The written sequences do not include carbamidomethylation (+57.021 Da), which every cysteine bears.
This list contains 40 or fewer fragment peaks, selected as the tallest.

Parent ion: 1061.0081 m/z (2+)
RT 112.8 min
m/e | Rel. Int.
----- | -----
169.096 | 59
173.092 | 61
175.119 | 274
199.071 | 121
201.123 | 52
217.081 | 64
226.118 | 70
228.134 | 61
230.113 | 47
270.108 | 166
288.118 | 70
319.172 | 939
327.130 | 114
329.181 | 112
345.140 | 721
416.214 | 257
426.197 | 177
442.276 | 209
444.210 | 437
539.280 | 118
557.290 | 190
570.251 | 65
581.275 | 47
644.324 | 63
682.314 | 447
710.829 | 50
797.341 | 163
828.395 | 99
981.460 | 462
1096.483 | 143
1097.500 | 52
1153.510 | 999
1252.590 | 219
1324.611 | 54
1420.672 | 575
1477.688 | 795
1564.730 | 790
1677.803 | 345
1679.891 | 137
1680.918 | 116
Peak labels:
175.119 y1 +R
319.172 y3 +GS
682.314 y6 +TFD
797.341 y7 +D
981.460 y9 +AL
1096.483 y10 +D
1153.510 y11 +G
1420.672 y14 +PAV
1477.688 y15 +G
1564.730 y16 +S
1677.803 y17 +L
217.081 b2 +DT
288.118 b3 +A
345.140 b4 +G
444.210 b5 +V
557.290 b6 +L
644.324 b7 +S
199.071 b2-H2O
270.108 b3-H2O
327.130 b4-H2O
426.197 b5-H2O
539.280 b6-H2O
416.214 a5
169.096 int(PA)
173.092 int(TA)
201.123 int(LS)
226.118 int(GPA)
228.134 int(AGV)
230.113 int(TAG)
329.181 int(TAGV)
Best match: DTAGVLSGPAVGDALDTFDGSR [99%]
Elemental formula: C89H141N25O35
Bond coverage: 14 of 21
Taxon: Ruegeria pomeroyi
Measured neutral mass: 2120.002 Da

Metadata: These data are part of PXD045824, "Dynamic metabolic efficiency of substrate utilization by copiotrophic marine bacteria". Species in the dataset: Alteromonas macleodii and Ruegeria pomeroyi DSS-3. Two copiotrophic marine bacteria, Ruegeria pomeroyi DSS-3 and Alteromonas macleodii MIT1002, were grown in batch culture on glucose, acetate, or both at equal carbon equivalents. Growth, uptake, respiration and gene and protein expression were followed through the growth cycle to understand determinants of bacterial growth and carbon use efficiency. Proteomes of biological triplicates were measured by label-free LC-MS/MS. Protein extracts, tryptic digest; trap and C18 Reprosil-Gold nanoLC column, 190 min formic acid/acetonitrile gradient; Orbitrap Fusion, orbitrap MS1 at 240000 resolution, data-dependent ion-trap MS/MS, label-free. Proteolysis was carried out with trypsin. Mass spectrometer used: Orbitrap Fusion.